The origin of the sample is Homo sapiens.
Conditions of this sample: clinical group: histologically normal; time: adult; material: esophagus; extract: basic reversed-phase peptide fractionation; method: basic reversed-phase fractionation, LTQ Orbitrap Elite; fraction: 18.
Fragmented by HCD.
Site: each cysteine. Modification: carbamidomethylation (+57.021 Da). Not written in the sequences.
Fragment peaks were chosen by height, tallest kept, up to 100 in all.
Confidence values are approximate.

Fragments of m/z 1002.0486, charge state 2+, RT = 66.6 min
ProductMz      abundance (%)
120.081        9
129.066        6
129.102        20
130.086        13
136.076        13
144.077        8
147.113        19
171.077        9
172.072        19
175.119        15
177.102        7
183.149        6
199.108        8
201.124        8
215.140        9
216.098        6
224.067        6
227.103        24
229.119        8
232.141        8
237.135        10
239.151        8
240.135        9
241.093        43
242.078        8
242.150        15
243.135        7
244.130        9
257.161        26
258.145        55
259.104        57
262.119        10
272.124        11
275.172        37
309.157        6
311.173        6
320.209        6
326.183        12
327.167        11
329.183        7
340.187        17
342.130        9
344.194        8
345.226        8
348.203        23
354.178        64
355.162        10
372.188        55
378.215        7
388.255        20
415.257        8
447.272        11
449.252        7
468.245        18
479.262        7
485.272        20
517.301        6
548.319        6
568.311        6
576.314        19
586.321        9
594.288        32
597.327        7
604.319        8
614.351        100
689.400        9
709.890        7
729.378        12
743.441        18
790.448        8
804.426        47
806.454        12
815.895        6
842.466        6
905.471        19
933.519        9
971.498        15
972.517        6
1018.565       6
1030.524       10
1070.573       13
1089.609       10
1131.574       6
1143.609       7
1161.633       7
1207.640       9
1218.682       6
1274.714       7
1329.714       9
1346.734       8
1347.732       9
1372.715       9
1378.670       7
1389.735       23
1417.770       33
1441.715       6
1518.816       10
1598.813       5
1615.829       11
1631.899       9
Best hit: (carb)-QSLLTPLHVEIDPEIQK
Estimated confidence: firm
Mods: carbamylation on the N-terminus
Error: +4.6 ppm
Share of listed intensity explained: 70%
Cleavages seen: 15 of 16
Protein: Keratin, type II cytoskeletal 4 (KRT4, P19013)
Location: 116-132
Protein's organism: Homo sapiens
Neutral mass: 2002.083 Da
Order not shown by the fragments: P6-L7
Fragment ions:
- 129.102: y1-H2O
- 130.086: y1-NH3
- 144.077: a1
- 147.113: y1
- 172.072: b1
- 199.108: TP internal
- 201.124: SL internal
- 215.140: LT internal
- 227.103: PE internal
- 229.119: VE internal
- 237.135: HV internal
- 241.093: b2-H2O
- 242.078: b2-NH3
- 242.150: IQ internal
- 243.135: EI internal
- 257.161: y2-H2O
- 258.145: y2-NH3
- 259.104: b2
- 275.172: y2
- 340.187: PEI internal
- 342.130: DPE internal
- 344.194: a3
- 348.203: PLH internal
- 354.178: b3-H2O
- 355.162: b3-NH3
- 372.188: b3
- 388.255: y3
- 415.257: SLLT internal
- 447.272: PLHV internal
- 449.252: TPLH internal
- 468.245: b4-NH3
- 479.262: LHVE internal
- 485.272: b4
- 517.301: y4
- 568.311: b5-H2O
- 576.314: PLHVE internal
- 586.321: b5
- 597.327: y5-NH3
- 604.319: y10++
- 614.351: y5
- 689.400: PLHVEI internal
- 729.378: y6
- 842.466: y7
- 933.519: b8
- 971.498: y8
- 1070.573: y9
- 1143.609: b10-H2O
- 1161.633: b10
- 1207.640: y10
- 1274.714: b11
- 1372.715: b12-NH3
- 1389.735: b12
- 1417.770: y12
- 1518.816: y13
- 1598.813: b14-NH3
- 1615.829: b14
- 1631.899: y14